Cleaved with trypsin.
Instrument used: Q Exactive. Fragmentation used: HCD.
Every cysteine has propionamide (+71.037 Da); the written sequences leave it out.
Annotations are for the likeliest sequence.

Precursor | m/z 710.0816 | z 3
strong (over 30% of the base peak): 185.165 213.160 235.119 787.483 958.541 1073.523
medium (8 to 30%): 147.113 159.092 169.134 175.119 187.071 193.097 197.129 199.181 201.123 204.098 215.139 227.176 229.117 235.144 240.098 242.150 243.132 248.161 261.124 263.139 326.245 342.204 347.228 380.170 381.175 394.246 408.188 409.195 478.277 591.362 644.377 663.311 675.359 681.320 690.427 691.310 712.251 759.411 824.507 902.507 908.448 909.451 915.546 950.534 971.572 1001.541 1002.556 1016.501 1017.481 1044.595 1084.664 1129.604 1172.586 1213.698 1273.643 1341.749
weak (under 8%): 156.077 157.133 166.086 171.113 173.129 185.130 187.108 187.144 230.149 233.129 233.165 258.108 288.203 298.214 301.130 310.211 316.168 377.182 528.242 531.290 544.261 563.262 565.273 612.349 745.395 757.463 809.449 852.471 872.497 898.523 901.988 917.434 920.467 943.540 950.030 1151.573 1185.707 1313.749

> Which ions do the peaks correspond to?
y1 +R 175.12
y4 +GFV 478.28
y5 +L 591.36
y6 +V 690.43
y7 +P 787.48
y7^2+ 394.25
y8 +Q 915.55
y9 +E 1044.60
y15^2+ 852.47
y16^2+ +V 901.99
y17^2+ +L 958.54
b2 +LV 213.16
b3 +L 326.25
b8 824.51
b9 +F 971.57
b10 +L 1084.66
b11 +E 1213.70
b12 +Q 1341.75
y8-17 898.52
y17-17^2+ 950.03
a2 185.17
a11 1185.71
int PVL 310.21
y17-17^2+ isotope 950.53

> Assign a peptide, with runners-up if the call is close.
- LVLVGRADFLEQPVLGFVR | 99%